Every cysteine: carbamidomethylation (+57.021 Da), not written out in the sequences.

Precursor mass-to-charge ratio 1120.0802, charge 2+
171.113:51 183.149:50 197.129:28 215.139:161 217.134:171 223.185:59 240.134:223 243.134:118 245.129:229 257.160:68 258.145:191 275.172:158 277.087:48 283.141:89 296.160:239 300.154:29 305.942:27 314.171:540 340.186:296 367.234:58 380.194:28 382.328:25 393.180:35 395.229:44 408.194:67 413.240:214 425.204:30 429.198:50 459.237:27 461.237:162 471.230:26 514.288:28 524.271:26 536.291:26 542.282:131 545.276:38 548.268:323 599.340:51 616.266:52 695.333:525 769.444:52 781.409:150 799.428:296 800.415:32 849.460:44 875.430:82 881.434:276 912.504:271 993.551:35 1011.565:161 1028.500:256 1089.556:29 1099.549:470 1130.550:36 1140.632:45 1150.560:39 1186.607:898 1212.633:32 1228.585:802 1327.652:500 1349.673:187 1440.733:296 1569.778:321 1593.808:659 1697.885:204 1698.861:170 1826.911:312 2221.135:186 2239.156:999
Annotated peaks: 275.172 y2, 461.237 y4, 548.268 y5, 695.333 y6, 881.434 y8, 1028.500 y9, 1099.549 y10, 1228.585 y11, 1327.652 y12, 1440.733 y13, 1569.778 y14, 1697.885 y15, 1826.911 y16, 243.134 b2, 314.171 b3, 413.240 b4, 542.282 b5, 799.428 b7, 912.504 b8, 1011.565 b9, 1140.632 b10, 257.160 y2-H2O, 258.145 y2-NH3, 296.160 b3-H2O, 395.229 b4-H2O, 524.271 b5-H2O, 781.409 b7-H2O, 993.551 b9-H2O, 215.139 a2, 514.288 a5, 2239.156 precursor, 171.113 AV internal, 300.154 AVE internal
Peptide candidates:
1. EIAVEKELVEAFSVFSGEQK | 99%
Mods: none
Formula: C101H159N23O34
Matched intensity: 67%
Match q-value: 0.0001
Species: Nitrososphaera viennensis
Observed mass: 2238.146 Da
Order not fixed by the main ion series: E1-I2, S13-V14, G17-E18, Q19-K20

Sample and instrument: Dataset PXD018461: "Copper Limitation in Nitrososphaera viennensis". Sample from Nitrososphaera viennensis EN76. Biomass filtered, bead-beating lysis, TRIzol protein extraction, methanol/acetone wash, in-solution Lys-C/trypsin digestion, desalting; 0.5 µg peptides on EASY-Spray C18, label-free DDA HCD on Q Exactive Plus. Conditions of this sample: strain: EN76; material: cells; treatment: copper limitation (TETA chelator); time: 13 days; extract: TRIzol protein extract. Protease used: trypsin. Recorded on Q Exactive Plus. The peak lists were processed by MaxQuant, which moves fragments of known charge to their 1+ m/z.